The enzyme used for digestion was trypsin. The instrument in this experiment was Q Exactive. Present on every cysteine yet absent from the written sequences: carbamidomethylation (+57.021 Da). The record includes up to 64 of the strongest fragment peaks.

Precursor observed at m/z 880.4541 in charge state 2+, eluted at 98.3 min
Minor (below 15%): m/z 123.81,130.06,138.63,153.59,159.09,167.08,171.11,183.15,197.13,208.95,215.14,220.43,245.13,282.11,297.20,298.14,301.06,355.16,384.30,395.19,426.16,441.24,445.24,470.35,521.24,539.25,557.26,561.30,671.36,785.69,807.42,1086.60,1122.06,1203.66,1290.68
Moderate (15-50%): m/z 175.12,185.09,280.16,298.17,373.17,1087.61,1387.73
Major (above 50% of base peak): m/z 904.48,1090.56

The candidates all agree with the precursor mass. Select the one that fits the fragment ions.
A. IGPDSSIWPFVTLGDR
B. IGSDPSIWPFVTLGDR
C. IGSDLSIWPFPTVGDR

The answer is IGSDPSIWPFVTLGDR, option B. Matched b and y ions per candidate: 9 for A, 11 for B and 4 for C.

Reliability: 99%
Assigned peaks: [(159.09, "imm. W"), (167.08, "internal-PS-H2O"), (171.11, "b2"), (175.12, "y1"), (185.09, "internal-PS"), (197.13, "internal-TL-H2O"), (215.14, "internal-TL"), (245.13, "internal-PF"), (280.16, "internal-PSI-H2O"), (298.17, "internal-PSI"), (355.16, "b4-H2O"), (373.17, "b4"), (445.24, "internal-PFVT"), (539.25, "b6-H2O"), (557.26, "b6"), (561.30, "y5"), (807.42, "y7"), (904.48, "y8"), (1090.56, "y9"), (1203.66, "y10"), (1290.68, "y11"), (1387.73, "y12")]